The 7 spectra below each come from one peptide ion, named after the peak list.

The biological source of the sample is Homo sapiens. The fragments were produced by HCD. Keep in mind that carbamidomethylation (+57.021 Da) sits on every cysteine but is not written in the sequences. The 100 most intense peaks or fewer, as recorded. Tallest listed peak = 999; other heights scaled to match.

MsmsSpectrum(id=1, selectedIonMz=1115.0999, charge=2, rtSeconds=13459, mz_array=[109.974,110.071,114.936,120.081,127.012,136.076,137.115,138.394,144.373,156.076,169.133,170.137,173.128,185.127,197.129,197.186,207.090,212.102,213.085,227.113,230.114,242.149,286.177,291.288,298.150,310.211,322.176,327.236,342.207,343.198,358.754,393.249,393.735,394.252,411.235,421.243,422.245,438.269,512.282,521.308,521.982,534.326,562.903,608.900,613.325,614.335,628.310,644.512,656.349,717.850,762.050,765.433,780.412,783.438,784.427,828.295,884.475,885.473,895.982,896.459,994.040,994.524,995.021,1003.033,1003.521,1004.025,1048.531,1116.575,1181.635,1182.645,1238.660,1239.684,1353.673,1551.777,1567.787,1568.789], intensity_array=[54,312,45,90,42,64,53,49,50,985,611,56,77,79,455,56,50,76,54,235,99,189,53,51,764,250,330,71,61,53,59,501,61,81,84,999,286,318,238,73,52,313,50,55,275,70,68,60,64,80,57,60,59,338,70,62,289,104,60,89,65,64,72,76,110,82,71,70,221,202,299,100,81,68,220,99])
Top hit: (pyro)-QIPVLQTNNGPSLTGLTTIAAH 0.99
Peaks accounted for: {"156.08": "y1", "227.11": "y2", "298.15": "y3", "411.24": "y4", "512.28": "y5", "613.33": "y6", "783.44": "y8", "884.48": "y9", "1181.64": "y12", "1238.66": "y13", "1567.79": "y16", "1003.03": "y20^2", "322.18": "b3", "421.24": "b4", "534.33": "b5", "1048.53": "b10", "765.43": "y8-H2O", "895.98": "y18-H2O^2", "896.46": "y18-NH3^2", "994.04": "y20-H2O^2", "994.52": "y20-NH3^2", "197.13": "a2", "393.25": "a4", "185.13": "IA internal", "212.10": "QT-H2O internal", "230.11": "QT internal", "242.15": "LQ internal", "286.18": "TIA internal", "310.21": "IPV internal", "343.20": "LQT internal", "438.27": "PVLQ internal", "110.07": "H immonium", "394.25": "a4 M+1", "422.25": "b4 M+1", "885.47": "y9 M+1", "995.02": "y20-NH3^2 M+1", "1182.65": "y12 M+1", "1568.79": "y16 M+1"}

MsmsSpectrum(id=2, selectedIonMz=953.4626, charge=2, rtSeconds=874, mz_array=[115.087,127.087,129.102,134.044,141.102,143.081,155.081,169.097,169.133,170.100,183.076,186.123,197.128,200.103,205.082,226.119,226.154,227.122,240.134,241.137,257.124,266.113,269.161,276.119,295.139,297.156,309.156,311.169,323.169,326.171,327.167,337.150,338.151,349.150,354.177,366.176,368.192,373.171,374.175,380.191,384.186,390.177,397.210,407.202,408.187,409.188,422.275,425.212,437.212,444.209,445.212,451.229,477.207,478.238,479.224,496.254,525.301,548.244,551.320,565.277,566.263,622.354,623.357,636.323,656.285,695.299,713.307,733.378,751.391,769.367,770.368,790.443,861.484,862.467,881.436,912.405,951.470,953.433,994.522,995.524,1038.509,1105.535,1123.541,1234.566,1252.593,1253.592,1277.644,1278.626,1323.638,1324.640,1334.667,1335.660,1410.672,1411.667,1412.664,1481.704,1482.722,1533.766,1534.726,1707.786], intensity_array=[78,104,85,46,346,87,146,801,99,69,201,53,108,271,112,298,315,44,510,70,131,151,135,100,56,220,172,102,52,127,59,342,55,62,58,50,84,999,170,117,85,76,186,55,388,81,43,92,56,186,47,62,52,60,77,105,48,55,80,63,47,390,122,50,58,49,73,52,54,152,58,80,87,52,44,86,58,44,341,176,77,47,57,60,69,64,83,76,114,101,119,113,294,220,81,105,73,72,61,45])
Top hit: AQGPAASAEEPKPVEAPAAN(deam) 0.99
Peaks accounted for: {"134.04": "y1", "205.08": "y2", "276.12": "y3", "373.17": "y4", "444.21": "y5", "769.37": "y8", "994.52": "y10", "1252.59": "y12", "1323.64": "y13", "1410.67": "y14", "1481.70": "y15", "200.10": "b2", "257.12": "b3", "354.18": "b4", "425.21": "b5", "496.25": "b6", "912.41": "b10", "1533.77": "b16", "1105.54": "y11-H2O", "1534.73": "y16-H2O", "183.08": "b2-NH3", "337.15": "b4-NH3", "407.20": "b5-H2O", "408.19": "b5-NH3", "478.24": "b6-H2O", "479.22": "b6-NH3", "565.28": "b7-H2O", "566.26": "b7-NH3", "115.09": "AA-CO internal", "127.09": "GP-CO internal", "141.10": "PA-CO internal", "143.08": "AA internal", "155.08": "GP internal", "169.10": "PA internal", "169.13": "PV-CO internal", "197.13": "PV internal", "226.12": "GPA internal", "226.15": "PK internal", "240.13": "PAA internal", "297.16": "GPAA internal", "311.17": "APAA internal", "326.17": "PVE internal", "327.17": "PAAS internal", "397.21": "PVEA internal", "422.28": "PKPV internal", "551.32": "PKPVE internal", "622.35": "PKPVEA internal", "170.10": "PA internal M+1", "227.12": "GPA internal M+1", "241.14": "PAA internal M+1", "338.15": "b4-NH3 M+1", "374.18": "y4 M+1", "409.19": "b5-NH3 M+1", "445.21": "y5 M+1", "623.36": "PKPVEA internal M+1", "770.37": "y8 M+1", "995.52": "y10 M+1", "1253.59": "y12 M+1", "1324.64": "y13 M+1", "1411.67": "y14 M+1", "1412.66": "y14 M+2"}

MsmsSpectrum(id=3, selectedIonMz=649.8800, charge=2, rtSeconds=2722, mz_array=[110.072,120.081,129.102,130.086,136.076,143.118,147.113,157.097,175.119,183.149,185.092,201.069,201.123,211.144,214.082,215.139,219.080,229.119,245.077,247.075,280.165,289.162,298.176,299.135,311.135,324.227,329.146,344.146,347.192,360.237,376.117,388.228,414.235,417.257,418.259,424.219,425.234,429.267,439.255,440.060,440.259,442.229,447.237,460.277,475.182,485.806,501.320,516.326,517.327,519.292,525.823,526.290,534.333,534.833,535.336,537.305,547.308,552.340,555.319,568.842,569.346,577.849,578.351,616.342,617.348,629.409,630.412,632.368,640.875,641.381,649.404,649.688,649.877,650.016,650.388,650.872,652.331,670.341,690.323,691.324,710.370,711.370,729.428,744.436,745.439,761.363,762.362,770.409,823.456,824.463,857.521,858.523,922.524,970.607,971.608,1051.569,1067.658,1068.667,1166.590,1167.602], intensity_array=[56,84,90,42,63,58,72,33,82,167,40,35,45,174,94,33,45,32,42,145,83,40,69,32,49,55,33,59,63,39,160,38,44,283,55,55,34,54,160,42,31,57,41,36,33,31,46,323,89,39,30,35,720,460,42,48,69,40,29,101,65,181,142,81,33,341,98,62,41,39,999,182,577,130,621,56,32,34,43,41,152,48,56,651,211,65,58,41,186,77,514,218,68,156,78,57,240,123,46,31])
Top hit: GSSPLLDIVGGRK 0.90
Peaks accounted for: {"147.11": "y1", "360.24": "y3", "417.26": "y4", "516.33": "y5", "629.41": "y6", "744.44": "y7", "857.52": "y8", "429.27": "y8^2", "970.61": "y9", "485.81": "y9^2", "1067.66": "y10", "534.33": "y10^2", "577.85": "y11^2", "329.15": "b4", "442.23": "b5", "555.32": "b6", "670.34": "b7", "129.10": "y1-H2O", "130.09": "y1-NH3", "525.82": "y10-NH3^2", "568.84": "y11-H2O^2", "214.08": "b3-H2O", "311.14": "b4-H2O", "424.22": "b5-H2O", "537.31": "b6-H2O", "652.33": "b7-H2O", "414.24": "a5", "640.88": "p-H2O^2", "649.88": "p^2", "157.10": "VG internal", "183.15": "PL-CO internal", "185.09": "SP internal", "201.12": "LD-CO internal", "211.14": "PL internal", "229.12": "LD internal", "280.17": "SPL-H2O internal", "298.18": "SPL internal", "324.23": "PLL internal", "439.26": "PLLD internal", "552.34": "PLLDI internal", "418.26": "y4 M+1", "440.26": "PLLD internal M+1", "517.33": "y5 M+1", "534.83": "y10^2 M+1", "535.34": "y10^2 M+2", "569.35": "y11-H2O^2 M+1", "578.35": "y11^2 M+1", "630.41": "y6 M+1", "641.38": "p-H2O^2 M+1", "745.44": "y7 M+1", "858.52": "y8 M+1", "971.61": "y9 M+1", "1068.67": "y10 M+1"}

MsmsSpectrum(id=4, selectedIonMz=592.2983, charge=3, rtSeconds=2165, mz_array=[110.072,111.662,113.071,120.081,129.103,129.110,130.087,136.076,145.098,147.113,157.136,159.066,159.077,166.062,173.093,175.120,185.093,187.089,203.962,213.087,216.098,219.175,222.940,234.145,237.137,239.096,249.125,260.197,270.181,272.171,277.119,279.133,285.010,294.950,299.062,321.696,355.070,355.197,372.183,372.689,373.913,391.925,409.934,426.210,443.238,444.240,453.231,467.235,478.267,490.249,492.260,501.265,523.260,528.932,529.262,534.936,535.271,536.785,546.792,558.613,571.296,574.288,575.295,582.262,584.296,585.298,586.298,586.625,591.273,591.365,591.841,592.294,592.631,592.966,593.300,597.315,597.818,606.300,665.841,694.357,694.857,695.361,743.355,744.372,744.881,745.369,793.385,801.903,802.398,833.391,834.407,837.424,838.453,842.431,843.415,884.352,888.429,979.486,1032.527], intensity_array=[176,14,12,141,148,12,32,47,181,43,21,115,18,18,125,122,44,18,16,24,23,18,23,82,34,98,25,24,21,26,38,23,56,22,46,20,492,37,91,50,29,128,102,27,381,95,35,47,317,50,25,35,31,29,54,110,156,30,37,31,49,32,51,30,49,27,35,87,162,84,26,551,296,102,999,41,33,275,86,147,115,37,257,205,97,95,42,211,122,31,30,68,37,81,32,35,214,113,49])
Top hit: TANTGHTIHVHYPGNR 0.99
Peaks accounted for: {"175.12": "y1", "443.24": "y4", "606.30": "y5", "743.36": "y6", "372.18": "y6^2", "842.43": "y7", "979.49": "y8", "490.25": "y8^2", "546.79": "y9^2", "597.32": "y10^2", "665.84": "y11^2", "694.36": "y12^2", "801.90": "y14^2", "534.94": "y14^3", "837.42": "y15^2", "558.61": "y15^3", "173.09": "b2", "582.26": "b6", "467.24": "b9^2", "1032.53": "b10", "426.21": "y4-NH3", "793.39": "y14-NH3^2", "145.10": "a2", "586.30": "p-H2O^3", "586.63": "p-NH3^3", "592.29": "p^3", "159.08": "TG internal", "216.10": "NT internal", "237.14": "HV internal", "110.07": "H immonium", "136.08": "Y immonium", "444.24": "y4 M+1", "535.27": "y14^3 M+1", "592.63": "p^3 M+1", "592.97": "p^3 M+2", "597.82": "y10^2 M+1", "694.86": "y12^2 M+1", "695.36": "y12^2 M+2"}

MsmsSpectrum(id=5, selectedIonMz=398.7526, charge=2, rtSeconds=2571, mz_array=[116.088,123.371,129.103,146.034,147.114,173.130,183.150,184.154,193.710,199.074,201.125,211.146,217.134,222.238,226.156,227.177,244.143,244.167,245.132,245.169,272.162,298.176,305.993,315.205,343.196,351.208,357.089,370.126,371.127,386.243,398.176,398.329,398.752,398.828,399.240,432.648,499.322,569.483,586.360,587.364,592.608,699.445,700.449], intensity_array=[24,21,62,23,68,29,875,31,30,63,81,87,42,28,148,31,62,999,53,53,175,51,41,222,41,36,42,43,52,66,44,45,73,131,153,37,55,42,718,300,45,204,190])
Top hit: PISLAAPK 0.99
Peaks accounted for: {"147.11": "y1", "244.17": "y2", "315.21": "y3", "386.24": "y4", "586.36": "y6", "699.45": "y7", "211.15": "b2", "298.18": "b3", "129.10": "y1-H2O", "226.16": "y2-H2O", "183.15": "a2", "398.75": "p^2", "173.13": "IS-CO internal", "201.13": "IS internal", "272.16": "SLA internal", "184.15": "a2 M+1", "245.17": "y2 M+1", "587.36": "y6 M+1", "700.45": "y7 M+1"}

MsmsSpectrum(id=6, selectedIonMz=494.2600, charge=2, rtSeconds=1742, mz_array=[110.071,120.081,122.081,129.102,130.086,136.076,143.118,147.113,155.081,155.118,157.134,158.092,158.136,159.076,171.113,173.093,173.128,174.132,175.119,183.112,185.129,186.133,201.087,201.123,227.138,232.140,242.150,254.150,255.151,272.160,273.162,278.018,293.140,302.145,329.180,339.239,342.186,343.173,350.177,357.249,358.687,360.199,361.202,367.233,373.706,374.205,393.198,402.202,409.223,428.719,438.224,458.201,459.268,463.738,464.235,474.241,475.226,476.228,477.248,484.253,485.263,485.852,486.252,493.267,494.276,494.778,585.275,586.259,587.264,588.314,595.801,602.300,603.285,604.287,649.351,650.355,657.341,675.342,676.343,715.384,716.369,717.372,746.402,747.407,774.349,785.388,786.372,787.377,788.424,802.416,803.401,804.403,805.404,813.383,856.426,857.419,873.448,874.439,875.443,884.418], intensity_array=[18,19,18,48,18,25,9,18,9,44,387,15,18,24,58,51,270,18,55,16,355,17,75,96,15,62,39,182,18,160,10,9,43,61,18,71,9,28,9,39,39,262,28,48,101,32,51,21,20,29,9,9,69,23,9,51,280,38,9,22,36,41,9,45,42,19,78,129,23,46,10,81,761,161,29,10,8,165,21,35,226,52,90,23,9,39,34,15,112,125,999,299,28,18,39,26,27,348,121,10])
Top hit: LASIQN(deam)QGR 0.85; else LASIQ(deam)NQGR 0.05
The fragments leave the site open.
Peaks accounted for for the first candidate: {"175.12": "y1", "232.14": "y2", "360.20": "y3", "475.23": "y4", "603.29": "y5", "302.15": "y5^2", "716.37": "y6", "358.69": "y6^2", "803.40": "y7", "402.20": "y7^2", "874.44": "y8", "185.13": "b2", "272.16": "b3", "158.09": "y1-NH3", "342.19": "y3-H2O", "343.17": "y3-NH3", "458.20": "y4-NH3", "586.26": "y5-NH3", "350.18": "y6-NH3^2", "785.39": "y7-H2O", "786.37": "y7-NH3", "393.20": "y7-H2O^2", "856.43": "y8-H2O", "428.72": "y8-H2O^2", "254.15": "b3-H2O", "367.23": "b4-H2O", "157.13": "a2", "485.26": "p-H2O^2", "159.08": "AS internal", "173.13": "SI-CO internal", "183.11": "SI-H2O internal", "201.12": "SI internal", "242.15": "IQ internal", "329.18": "SIQ internal", "158.14": "a2 M+1", "174.13": "SI-CO internal M+1", "186.13": "b2 M+1", "255.15": "b3-H2O M+1", "273.16": "b3 M+1", "361.20": "y3 M+1", "476.23": "y4 M+1", "587.26": "y5-NH3 M+1", "604.29": "y5 M+1", "717.37": "y6 M+1", "787.38": "y7-NH3 M+1", "804.40": "y7 M+1", "805.40": "y7 M+2", "875.44": "y8 M+1"}

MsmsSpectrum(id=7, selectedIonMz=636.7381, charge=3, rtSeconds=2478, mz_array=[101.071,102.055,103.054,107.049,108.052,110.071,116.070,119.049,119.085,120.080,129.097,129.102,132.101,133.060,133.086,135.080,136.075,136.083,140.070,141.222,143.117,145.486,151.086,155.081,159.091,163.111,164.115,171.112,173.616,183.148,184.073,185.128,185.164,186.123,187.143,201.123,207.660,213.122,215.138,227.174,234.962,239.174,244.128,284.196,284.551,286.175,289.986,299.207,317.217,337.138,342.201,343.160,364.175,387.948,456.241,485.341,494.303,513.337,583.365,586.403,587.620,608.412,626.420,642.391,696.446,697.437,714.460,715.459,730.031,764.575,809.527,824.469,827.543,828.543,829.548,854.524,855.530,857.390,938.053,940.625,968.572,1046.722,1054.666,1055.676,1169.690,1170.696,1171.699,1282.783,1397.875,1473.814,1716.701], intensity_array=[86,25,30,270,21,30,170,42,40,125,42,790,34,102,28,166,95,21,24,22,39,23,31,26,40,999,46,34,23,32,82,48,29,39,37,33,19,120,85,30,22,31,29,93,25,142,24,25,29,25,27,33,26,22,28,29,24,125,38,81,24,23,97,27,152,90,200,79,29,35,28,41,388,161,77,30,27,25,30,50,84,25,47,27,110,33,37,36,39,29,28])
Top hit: KTLAVLLDNILQRIGKL 0.99
Peaks accounted for: {"132.10": "y1", "317.22": "y3", "586.40": "y5", "714.46": "y6", "827.54": "y7", "940.63": "y8", "1054.67": "y9", "1169.69": "y10", "1282.78": "y11", "513.34": "b5", "626.42": "b6", "854.52": "b8", "968.57": "b9", "299.21": "y3-H2O", "697.44": "y6-NH3", "213.12": "b2-NH3", "608.41": "b6-H2O", "485.34": "a5", "284.20": "LAV internal", "286.18": "TLA internal", "342.20": "LLD internal", "343.16": "LDN internal", "456.24": "LLDN internal", "101.07": "Q immonium", "715.46": "y6 M+1", "828.54": "y7 M+1", "829.55": "y7 M+2", "855.53": "b8 M+1", "1055.68": "y9 M+1", "1170.70": "y10 M+1", "1171.70": "y10 M+2"}